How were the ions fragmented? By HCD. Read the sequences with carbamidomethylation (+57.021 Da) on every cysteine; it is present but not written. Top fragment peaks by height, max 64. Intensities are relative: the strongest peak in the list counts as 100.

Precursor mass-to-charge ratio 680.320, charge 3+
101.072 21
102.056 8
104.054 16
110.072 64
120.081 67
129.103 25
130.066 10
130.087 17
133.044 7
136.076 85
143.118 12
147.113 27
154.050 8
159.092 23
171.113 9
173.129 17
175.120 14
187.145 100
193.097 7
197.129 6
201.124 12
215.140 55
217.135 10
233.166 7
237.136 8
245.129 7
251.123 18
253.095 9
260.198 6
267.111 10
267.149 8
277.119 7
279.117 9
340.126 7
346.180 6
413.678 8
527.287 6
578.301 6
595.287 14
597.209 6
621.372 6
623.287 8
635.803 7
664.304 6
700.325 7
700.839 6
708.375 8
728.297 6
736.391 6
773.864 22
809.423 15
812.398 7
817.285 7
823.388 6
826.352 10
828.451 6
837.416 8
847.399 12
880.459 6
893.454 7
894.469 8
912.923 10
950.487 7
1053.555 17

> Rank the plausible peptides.
TLMFFEGCPQHLGCTIK [0.99]

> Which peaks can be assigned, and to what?
147.113 (y1), 260.198 (y2), 578.301 (y5), 828.451 (y7), 1053.555 (y9), 527.287 (y9²⁺), 635.803 (y11²⁺), 700.325 (y12²⁺), 773.864 (y13²⁺), 847.399 (y14²⁺), 912.923 (y15²⁺), 215.140 (b2), 346.180 (b3), 129.103 (y1-H2O), 130.087 (y1-NH3), 197.129 (b2-H2O), 187.145 (a2), 143.118 (LG-CO internal), 171.113 (LG internal), 251.123 (MF-CO internal), 277.119 (FE internal), 279.117 (MF internal), 101.072 (Q immonium), 102.056 (E immonium), 104.054 (M immonium), 110.072 (H immonium), 120.081 (F immonium), 133.044 (C(cam) immonium)

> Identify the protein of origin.
1-phosphatidylinositol 3-phosphate 5-kinase (PIKFYVE, Q9Y2I7), residues 824 to 840.

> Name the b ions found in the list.
b2 and b3.

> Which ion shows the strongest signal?
The peak at m/z 187.145 comes from a2, that is, the first 2 residues (TL), charge 1+, minus CO.